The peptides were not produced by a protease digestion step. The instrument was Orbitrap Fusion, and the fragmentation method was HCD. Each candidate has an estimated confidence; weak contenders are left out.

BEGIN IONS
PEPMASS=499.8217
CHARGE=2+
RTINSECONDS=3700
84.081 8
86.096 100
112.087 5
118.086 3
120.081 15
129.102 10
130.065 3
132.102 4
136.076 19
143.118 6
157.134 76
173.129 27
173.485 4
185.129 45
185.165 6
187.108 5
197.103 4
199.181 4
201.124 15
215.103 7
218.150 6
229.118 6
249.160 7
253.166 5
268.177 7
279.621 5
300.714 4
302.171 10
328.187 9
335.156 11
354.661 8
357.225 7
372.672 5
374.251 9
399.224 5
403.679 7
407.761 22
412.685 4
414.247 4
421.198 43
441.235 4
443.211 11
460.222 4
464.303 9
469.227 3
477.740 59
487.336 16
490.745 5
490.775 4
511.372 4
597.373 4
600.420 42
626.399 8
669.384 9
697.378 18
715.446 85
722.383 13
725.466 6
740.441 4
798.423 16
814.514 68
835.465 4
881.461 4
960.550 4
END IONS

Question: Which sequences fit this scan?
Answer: ALVDLIRKA
Confidence: 99%

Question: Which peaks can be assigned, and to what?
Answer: 84.081 immonium K-NH3 | 86.096 immonium L/I | 112.087 immonium R-NH3 | 157.134 a2 | 185.129 b2 | 187.108 int VD-CO | 201.124 y2-NH3 | 215.103 int VD | 218.150 y2 | 229.118 int DL | 300.714 y5++ | 328.187 int LVD | 357.225 y3-NH3 | 374.251 y3 | 399.224 b4 | 407.761 y7++ | 464.303 y8++ | 487.336 y4 | 511.372 int LIRK | 600.420 y5 | 715.446 y6 | 814.514 y7

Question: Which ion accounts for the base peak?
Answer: m/z 86.096 is immonium L/I: the immonium ion of leucine or isoleucine.

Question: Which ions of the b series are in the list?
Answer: b2 and b4.

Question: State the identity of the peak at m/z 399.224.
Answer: The ion b4 accounts for m/z 399.224: the first 4 residues (ALVD), charge 1+.